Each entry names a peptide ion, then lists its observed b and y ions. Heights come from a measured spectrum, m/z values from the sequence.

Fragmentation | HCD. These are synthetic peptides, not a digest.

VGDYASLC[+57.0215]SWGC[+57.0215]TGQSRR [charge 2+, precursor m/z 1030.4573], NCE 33
'175.1190','182' [y1];
'272.1241','136' [b3];
'777.8486','45' [y13++];
'813.3672','91' [y14++];
'894.8989','999' [y15++];
'952.4124','91' [y16++];
'1903.8174','45' [y16]

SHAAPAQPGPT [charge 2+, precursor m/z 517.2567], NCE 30
'120.0655','90' [y1];
'217.1183','769' [y2];
'225.0982','120' [b2];
'274.1397','170' [y3];
'296.1353','160' [b3];
'332.1641','50' [b7++];
'367.1725','440' [b4];
'371.1925','999' [y4];
'464.2252','30' [b5];
'499.2511','40' [y5];
'535.2623','110' [b6];
'663.3209','519' [b7];
'817.3951','150' [b9]

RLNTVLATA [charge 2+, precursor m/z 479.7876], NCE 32
'191.1026','529' [y2];
'262.1397','40' [y3];
'292.6794','120' [b5++];
'349.2214','70' [b6++];
'384.2354','20' [b3];
'384.7400','10' [b7++];
'435.2638','50' [b8++];
'485.2831','250' [b4];
'584.3515','749' [b5];
'697.4355','979' [b6];
'768.4727','999' [b7];
'869.5203','50' [b8]

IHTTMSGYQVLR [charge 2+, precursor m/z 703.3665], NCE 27
'175.1190','40' [y1];
'251.1503','839' [b2];
'288.2030','20' [y2];
'352.1979','180' [b3];
'453.2456','20' [b4];
'515.3300','20' [y4];
'584.2861','40' [b5];
'646.8244','509' [y11++];
'671.3181','20' [b6];
'678.3933','20' [y5];
'735.4148','80' [y6];
'822.4468','180' [y7];
'953.4873','120' [y8];
'1019.4615','10' [b9];
'1054.5350','330' [y9];
'1155.5826','999' [y10];
'1231.6140','20' [b11]

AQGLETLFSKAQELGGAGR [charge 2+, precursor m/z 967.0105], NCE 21
'175.1190','317' [y1];
'232.1404','143' [y2];
'360.1990','206' [y4];
'370.2085','159' [b4];
'417.2205','602' [y5];
'499.2511','254' [b5];
'530.3045','428' [y6];
'659.3471','285' [y7];
'713.3828','365' [b7];
'717.8886','254' [y14++];
'782.4099','238' [y15++];
'787.4057','270' [y8];
'858.4428','999' [y9];
'860.4512','523' [b8];
'867.4626','872' [y17++];
'931.4919','174' [y18++];
'947.4833','285' [b9];
'986.5378','365' [y10];
'1073.5698','888' [y11];
'1075.5782','349' [b10];
'1146.6154','333' [b11];
'1220.6382','951' [y12];
'1333.7223','254' [y13];
'1403.7166','396' [b13];
'1563.8125','127' [y15]

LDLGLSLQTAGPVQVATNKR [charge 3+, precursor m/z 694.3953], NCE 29
'175.1190','70' [y1];
'229.1183','360' [b2];
'342.2024','100' [b3];
'344.7086','20' [y6++];
'399.2238','310' [b4];
'408.7379','20' [y7++];
'417.2568','20' [y3];
'512.3079','100' [b5];
'518.3045','90' [y4];
'535.3093','280' [y10++];
'570.8278','190' [y11++];
'589.3416','250' [y5];
'599.3399','80' [b6];
'621.3517','410' [y12++];
'685.3810','370' [y13++];
'688.4100','190' [y6];
'712.4240','30' [b7];
'741.9230','390' [y14++];
'785.4390','999' [y15++];
'816.4686','210' [y7];
'841.9810','230' [y16++];
'870.4918','639' [y17++];
'915.5370','30' [y8];
'927.0338','260' [y18++];
'984.5472','150' [y19++];
'1012.5898','210' [y9];
'1069.6113','480' [y10];
'1140.6484','190' [y11];
'1241.6960','150' [y12];
'1369.7546','50' [y13]

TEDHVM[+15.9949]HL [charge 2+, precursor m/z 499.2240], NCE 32
'132.1019','240' [y1];
'231.0975','659' [b2];
'269.1608','999' [y2];
'326.6654','400' [y5++];
'346.1245','320' [b3];
'384.1789','559' [y6++];
'416.1962','480' [y3];
'433.6767','370' [b7++];
'483.1834','559' [b4];
'515.2646','280' [y4];
'582.2518','400' [b5];
'652.3235','330' [y5];
'729.2872','559' [b6];
'767.3505','539' [y6];
'866.3461','290' [b7]

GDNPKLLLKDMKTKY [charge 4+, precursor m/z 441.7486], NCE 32
'173.0557','260' [b2];
'182.0812','480' [y1];
'256.6268','20' [b5++];
'270.1630','20' [y4++];
'287.0986','80' [b3];
'310.1761','200' [y2];
'335.6833','999' [y5++];
'342.8599','20' [y8+++];
'380.5546','20' [y9+++];
'384.1514','30' [b4];
'393.1967','90' [y6++];
'409.2252','10' [b11+++];
'411.2238','310' [y3];
'418.2493','20' [y10+++];
'457.2442','400' [y7++];
'460.9476','50' [y11+++];
'493.2986','719' [y12+++];
'512.2463','70' [b5];
'513.7863','340' [y8++];
'528.3044','50' [b14+++];
'531.3129','250' [y13+++];
'539.3188','430' [y4];
'547.8138','420' [b10++];
'569.6552','140' [y14+++];
'570.3283','240' [y9++];
'613.3341','20' [b11++];
'625.3304','240' [b6];
'626.8703','280' [y10++];
'670.3593','120' [y5];
'690.9178','120' [y11++];
'727.9054','20' [b13++];
'738.4145','110' [b7];
'739.4442','260' [y12++];
'785.3862','220' [y6];
'851.4985','80' [b8];
'913.4811','100' [y7];
'1026.5652','40' [y8];
'1252.7334','10' [y10]